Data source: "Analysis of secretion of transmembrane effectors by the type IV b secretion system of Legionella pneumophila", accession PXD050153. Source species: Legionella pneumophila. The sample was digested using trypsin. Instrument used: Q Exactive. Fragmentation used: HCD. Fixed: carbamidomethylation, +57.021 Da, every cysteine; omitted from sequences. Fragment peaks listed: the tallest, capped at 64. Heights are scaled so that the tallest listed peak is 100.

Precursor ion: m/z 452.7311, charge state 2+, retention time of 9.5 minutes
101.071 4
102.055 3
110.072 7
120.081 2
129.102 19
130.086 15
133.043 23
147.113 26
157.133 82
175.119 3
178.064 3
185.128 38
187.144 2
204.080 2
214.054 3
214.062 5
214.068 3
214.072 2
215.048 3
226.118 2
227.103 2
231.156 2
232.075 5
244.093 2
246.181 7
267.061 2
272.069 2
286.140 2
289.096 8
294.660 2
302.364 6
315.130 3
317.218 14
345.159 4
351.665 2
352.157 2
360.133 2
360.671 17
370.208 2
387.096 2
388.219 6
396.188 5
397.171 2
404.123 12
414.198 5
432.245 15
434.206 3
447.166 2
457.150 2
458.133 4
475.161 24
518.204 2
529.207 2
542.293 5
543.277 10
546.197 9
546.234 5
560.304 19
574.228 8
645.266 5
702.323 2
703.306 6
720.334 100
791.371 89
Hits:
#1 LACQDAVK, 0.99
Elemental formula: C37H65N11O13S
Error: -0.8 ppm
Intensity explained: 84%
Bonds covered: 7 of 7
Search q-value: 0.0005
Fragment annotation: 101.071 imm(Q), 129.102 y_1-H2O, 130.086 y_1-NH3, 133.043 imm(C(cam)), 147.113 y_1, 157.133 a_2, 185.128 b_2, 204.080 int AC-CO, 232.075 int AC, 244.093 int QD, 246.181 y_2, 286.140 int DAV, 289.096 int CQ, 315.130 int QDA, 317.218 y_3, 345.159 b_3, 351.665 y_6-H2O^2, 352.157 y_6-NH3^2, 360.133 int ACQ, 360.671 y_6^2, 396.188 y_7^2, 404.123 int CQD, 414.198 int QDAV, 432.245 y_4, 475.161 int ACQD, 542.293 y_5-H2O, 543.277 y_5-NH3, 560.304 y_5, 702.323 y_6-H2O, 703.306 y_6-NH3, 720.334 y_6, 791.371 y_7